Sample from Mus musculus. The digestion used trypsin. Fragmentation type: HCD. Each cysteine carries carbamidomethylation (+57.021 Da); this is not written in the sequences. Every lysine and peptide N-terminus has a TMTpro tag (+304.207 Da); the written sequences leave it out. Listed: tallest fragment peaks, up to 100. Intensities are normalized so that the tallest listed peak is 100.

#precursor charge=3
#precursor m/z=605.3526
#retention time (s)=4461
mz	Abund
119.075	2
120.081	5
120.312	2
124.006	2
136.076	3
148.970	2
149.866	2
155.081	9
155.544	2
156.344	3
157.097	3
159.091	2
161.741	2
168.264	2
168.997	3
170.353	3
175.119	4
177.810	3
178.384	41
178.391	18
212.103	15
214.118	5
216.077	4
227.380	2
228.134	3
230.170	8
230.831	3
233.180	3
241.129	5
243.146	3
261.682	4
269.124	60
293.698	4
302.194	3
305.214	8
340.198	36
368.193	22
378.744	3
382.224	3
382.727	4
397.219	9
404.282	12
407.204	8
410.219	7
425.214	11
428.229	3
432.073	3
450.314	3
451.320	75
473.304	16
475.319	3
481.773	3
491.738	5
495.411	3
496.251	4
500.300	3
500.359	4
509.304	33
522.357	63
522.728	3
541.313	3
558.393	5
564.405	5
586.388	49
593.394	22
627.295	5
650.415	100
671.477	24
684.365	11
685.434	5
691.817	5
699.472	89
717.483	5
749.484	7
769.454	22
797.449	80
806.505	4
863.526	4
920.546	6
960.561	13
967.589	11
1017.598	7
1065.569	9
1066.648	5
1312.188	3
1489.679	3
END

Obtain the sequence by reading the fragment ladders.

The 3+ precursor ion, m/z 605.3526, has neutral mass 1813.036 Da.

Starting from water plus a proton (19.018), the y series reads from the C-terminus:
y1 451.320: +432.302 = K(+304.21)
y2 522.357: +71.037 = A
y3 593.394: +71.037 = A
y4 650.415: +57.021 = G
y5 749.484: +99.069 = V
y6 806.505: +57.021 = G
y7 863.526: +57.021 = G
y8 920.546: +57.020 = G
y9 1017.598: +97.052 = P
Remainder from the last y ion to MH+: 796.45 = a gap of unknown composition

b ions read from the N-terminal end; the starting point is a proton (1.007):
b1 404.282: +403.275 = V with the terminal +304.21
b? 684.365: +280.083 = a gap of unknown composition
b? 797.449: +113.084 = L/I
b? 1065.569: +268.120 = a gap of unknown composition

From these steps alone: V(280.083 Da)LPGGGVGAAK. L is written for L/I.

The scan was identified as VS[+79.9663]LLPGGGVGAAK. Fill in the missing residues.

Gap 280.083 -> S[+79.9663]L (280.082)
The whole peptide comes to 1813.036 Da, against 1813.036 measured.

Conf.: almost certain
Ions assigned: 155.081 PG internal; 157.097 GV internal; 212.103 PGG internal; 214.118 GGV internal; 228.134 VGA internal; 261.682 y2 2+; 269.124 PGGG internal; 305.214 tag ion; 368.193 PGGGV internal; 404.282 b1; 425.214 PGGGVG internal; 451.320 y1; 473.304 b2-H3PO4; 509.304 y9 2+; 522.357 y2; 586.388 b3-H3PO4; 593.394 y3; 650.415 y4; 684.365 b3; 699.472 b4-H3PO4; 749.484 y5; 769.454 a4; 797.449 b4; 806.505 y6; 863.526 y7; 920.546 y8; 967.589 b8-H3PO4; 1017.598 y9; 1065.569 b8; 1066.648 b9-H3PO4